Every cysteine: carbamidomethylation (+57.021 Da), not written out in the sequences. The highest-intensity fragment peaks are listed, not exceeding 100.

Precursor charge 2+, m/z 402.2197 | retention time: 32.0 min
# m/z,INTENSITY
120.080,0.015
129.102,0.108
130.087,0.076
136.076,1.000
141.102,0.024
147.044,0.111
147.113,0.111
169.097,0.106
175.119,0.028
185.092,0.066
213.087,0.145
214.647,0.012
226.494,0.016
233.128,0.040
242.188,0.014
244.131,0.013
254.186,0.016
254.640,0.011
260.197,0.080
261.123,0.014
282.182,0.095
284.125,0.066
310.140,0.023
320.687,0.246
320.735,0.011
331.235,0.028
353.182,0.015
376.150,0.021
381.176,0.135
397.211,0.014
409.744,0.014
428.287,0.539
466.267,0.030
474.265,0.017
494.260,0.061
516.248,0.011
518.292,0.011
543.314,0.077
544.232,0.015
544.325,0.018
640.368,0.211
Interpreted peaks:
129.102  y1-H2O
130.087  y1-NH3
136.076  immonium Y
141.102  internal-PA-CO
147.113  y1
169.097  internal-PA
185.092  internal-PD-CO
213.087  internal-PD
214.647  y4^2+
233.128  a2
242.188  y2-H2O
260.197  y2
261.123  b2
282.182  internal-PAI
284.125  internal-DPA
310.140  internal-PDP
320.687  y6^2+
331.235  y3
376.150  b3
381.176  internal-PDPA
397.211  internal-DPAI
428.287  y4
494.260  internal-PDPAI
543.314  y5
640.368  y6
Rank 1: YPDPAIK (almost certain)
Elemental formula: C38H58N8O11
Calculated monoisotopic mass: 802.4225 Da
Precursor error: +2.9 ppm
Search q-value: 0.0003
Neutral mass: 802.425 Da
Order not fixed by the main ion series: none

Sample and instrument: Sample source (organism): Sporothrix sp. The digestion used trypsin. The measurements used Orbitrap Exploris 480 as the mass spectrometer and HCD for fragmentation.